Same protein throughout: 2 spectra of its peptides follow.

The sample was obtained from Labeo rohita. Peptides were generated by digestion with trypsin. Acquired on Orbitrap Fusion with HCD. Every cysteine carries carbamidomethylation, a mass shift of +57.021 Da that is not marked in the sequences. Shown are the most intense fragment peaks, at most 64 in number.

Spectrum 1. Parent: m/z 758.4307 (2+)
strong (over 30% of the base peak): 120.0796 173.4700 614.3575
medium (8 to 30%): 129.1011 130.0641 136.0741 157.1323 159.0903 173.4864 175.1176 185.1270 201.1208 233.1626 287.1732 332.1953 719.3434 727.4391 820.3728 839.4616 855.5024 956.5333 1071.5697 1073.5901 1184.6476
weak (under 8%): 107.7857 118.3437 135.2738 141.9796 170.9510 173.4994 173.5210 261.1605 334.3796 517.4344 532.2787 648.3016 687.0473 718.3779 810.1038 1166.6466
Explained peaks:
mz,ion
175.1176,y1
614.3575,y5
727.4391,y6
855.5024,y7
956.5333,y8
1071.5697,y9
1184.6476,y10
185.1270,b2
332.1953,b3
1166.6466,y10-H2O
157.1323,a2
120.0796,immonium F
Match: ALFLDTQLPTLQR
Confidence: 99%
Alternative assignments: none close

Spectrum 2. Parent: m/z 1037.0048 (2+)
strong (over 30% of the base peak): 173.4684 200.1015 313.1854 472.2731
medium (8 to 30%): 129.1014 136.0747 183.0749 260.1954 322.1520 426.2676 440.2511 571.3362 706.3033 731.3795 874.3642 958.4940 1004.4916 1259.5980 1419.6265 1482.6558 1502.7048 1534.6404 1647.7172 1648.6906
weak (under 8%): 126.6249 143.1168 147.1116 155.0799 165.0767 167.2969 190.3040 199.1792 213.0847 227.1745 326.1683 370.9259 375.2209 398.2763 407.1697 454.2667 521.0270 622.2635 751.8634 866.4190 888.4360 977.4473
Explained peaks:
mz,ion
147.1116,y1
260.1954,y2
375.2209,y3
472.2731,y4
571.3362,y5
958.4940,y8
1259.5980,y11
1419.6265,y12
1534.6404,y13
1647.7172,y14
200.1015,b2
313.1854,b3
426.2676,b4
129.1014,y1-H2O
454.2667,y4-H2O
183.0749,b2-NH3
398.2763,a4
199.1792,internal-IL-CO
213.0847,internal-PD
227.1745,internal-IL
326.1683,internal-PDL
Match: AQILLDCGEDNICVPDLK
Confidence: 99%
Alternative assignments: none close

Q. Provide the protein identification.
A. Integrin alpha-5-like protein (ROHU_033381, A0A498LIQ6).

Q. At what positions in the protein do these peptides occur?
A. ALFLDTQLPTLQR (511-523), AQILLDCGEDNICVPDLK (589-606).

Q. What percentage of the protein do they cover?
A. Together they cover 31 out of 1008 residues (3%).